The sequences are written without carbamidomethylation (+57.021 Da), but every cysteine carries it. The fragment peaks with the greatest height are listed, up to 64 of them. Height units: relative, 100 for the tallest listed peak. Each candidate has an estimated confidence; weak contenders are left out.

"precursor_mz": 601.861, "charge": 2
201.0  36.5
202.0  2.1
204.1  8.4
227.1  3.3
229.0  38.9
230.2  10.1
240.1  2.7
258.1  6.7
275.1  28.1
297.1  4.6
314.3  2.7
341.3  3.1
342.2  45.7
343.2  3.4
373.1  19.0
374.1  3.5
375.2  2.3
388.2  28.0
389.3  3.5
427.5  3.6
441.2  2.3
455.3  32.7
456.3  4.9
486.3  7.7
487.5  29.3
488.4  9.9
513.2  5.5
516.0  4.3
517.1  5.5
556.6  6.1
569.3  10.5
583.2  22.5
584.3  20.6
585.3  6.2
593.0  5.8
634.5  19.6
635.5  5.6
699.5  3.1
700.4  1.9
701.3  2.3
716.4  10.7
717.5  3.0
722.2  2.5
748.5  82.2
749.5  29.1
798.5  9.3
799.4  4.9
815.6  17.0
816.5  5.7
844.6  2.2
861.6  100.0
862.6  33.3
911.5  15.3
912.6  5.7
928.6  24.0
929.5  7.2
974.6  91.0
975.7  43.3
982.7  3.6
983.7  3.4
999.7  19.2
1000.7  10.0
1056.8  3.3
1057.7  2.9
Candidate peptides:
- DIILNFVIAGK	confident, 99%
Modified residues: none
Chemical formula: C57H95N13O15
Calculated mass: 1201.7071 Da
Explained intensity: 81%
Backbone bonds with an ion: 9 of 10
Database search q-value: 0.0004
Precursor neutral mass: 1201.707 Da
Order taken from the database: D1-I2
Peaks accounted for:
201.0  a2
204.1  y2
229.0  b2
258.1  y3-NH3
275.1  y3
314.3  a3
342.2  b3
388.2  y4
389.3  y4 iso1
427.5  a4
455.3  b4
456.3  b4 iso1
569.3  b5
593.0  precursor-H2O^2
634.5  y6
635.5  y6 iso1
699.5  b6-NH3
716.4  b6
717.5  b6 iso1
748.5  y7
749.5  y7 iso1
798.5  b7-NH3
799.4  b7-NH3 iso1
815.6  b7
816.5  b7 iso1
844.6  y8-NH3
861.6  y8
862.6  y8 iso1
911.5  b8-NH3
912.6  b8-NH3 iso1
928.6  b8
929.5  b8 iso1
974.6  y9
975.7  y9 iso1
982.7  b9-NH3
999.7  b9
1000.7  b9 iso1
1056.8  b10

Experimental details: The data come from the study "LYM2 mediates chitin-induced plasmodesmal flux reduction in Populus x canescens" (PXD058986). The sample was sourced from Populus tremula x Populus alba. Sample details: strain: INRA 717-1B4; material: leaf; extract: chitin bead affinity pull-down, SDS-PAGE gel slice in-gel tryptic digest. The proteins underwent trypsin digestion. Acquisition instrument: LTQ Orbitrap Velos. Fragment m/z values are accurate only to about 0.5.